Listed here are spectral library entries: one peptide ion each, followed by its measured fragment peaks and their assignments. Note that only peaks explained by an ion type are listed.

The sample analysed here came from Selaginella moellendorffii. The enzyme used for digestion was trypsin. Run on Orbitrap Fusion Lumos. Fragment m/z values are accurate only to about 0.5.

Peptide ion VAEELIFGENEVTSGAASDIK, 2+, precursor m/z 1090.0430
533.47 (27) <y5>; 748.63 (35) <y8>; 749.52 (16) <y8 M+1>; 802.69 (35) <b7>; 849.76 (68) <y9>; 850.79 (19) <y9 M+1>;
940.82 (19) <y18++>; 948.67 (55) <y10>; 988.78 (15) <b9>; 1191.83 (16) <y12>; 1232.00 (21) <b11>; 1233.02 (16) <b11 M+1>;
1321.09 (23) <y13>; 1330.95 (30) <b12>; 1332.03 (28) <b12 M+1>; 1378.00 (100) <y14>; 1378.93 (88) <y14 M+1>; 1413.98 (18) <b13-H2O>;
1432.14 (23) <b13>; 1524.93 (50) <y15>; 1526.03 (41) <y15 M+1>; 1647.14 (20) <b16>
Confidence: 99%

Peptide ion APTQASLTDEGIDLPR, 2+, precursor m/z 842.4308
500.40 (27) <y4>; 651.49 (19) <b7-H2O>; 670.54 (28) <y6>; 799.58 (43) <y7>; 800.68 (27) <y7 M+1>; 807.29 (26) <y15++>;
833.33 (93) <parent-H2O++>; 914.70 (46) <y8>; 915.69 (25) <y8 M+1>; 1014.80 (19) <b10>; 1015.68 (100) <y9>; 1016.63 (39) <y9 M+1>;
1128.87 (33) <y10>; 1129.83 (17) <y10 M+1>; 1166.75 (19) <b12-H2O>; 1215.87 (77) <y11>; 1216.70 (20) <y11 M+1>; 1286.90 (44) <y12>;
1288.09 (25) <y12 M+1>; 1299.89 (31) <b13>
Confidence: 99%

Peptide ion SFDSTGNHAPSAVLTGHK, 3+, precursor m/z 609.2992
207.16 (9) <a2>; 235.27 (4) <b2>; 350.27 (4) <b3>; 555.42 (12) <y5>; 559.23 (8) <y11++>; 645.19 (19) <y13++>;
695.64 (7) <y14++>; 739.15 (35) <y15++>; 796.79 (100) <y16++>; 909.73 (8) <y9>; 910.87 (4) <y9 M+1>
Confidence: 99%

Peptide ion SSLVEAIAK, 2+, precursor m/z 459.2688
175.07 (4) <b2>; 218.18 (3) <y2>; 270.15 (12) <b3-H2O>; 288.15 (7) <b3>; 372.43 (18) <y7++>; 387.33 (10) <b4>;
388.33 (3) <b4 M+1>; 450.53 (100) <parent-H2O++>; 531.42 (24) <y5>; 532.41 (6) <y5 M+1>; 587.39 (7) <b6>; 630.51 (39) <y6>;
631.57 (18) <y6 M+1>; 700.51 (5) <b7>; 743.65 (36) <y7>; 744.62 (13) <y7 M+1>; 771.55 (3) <b8>
Confidence: 99%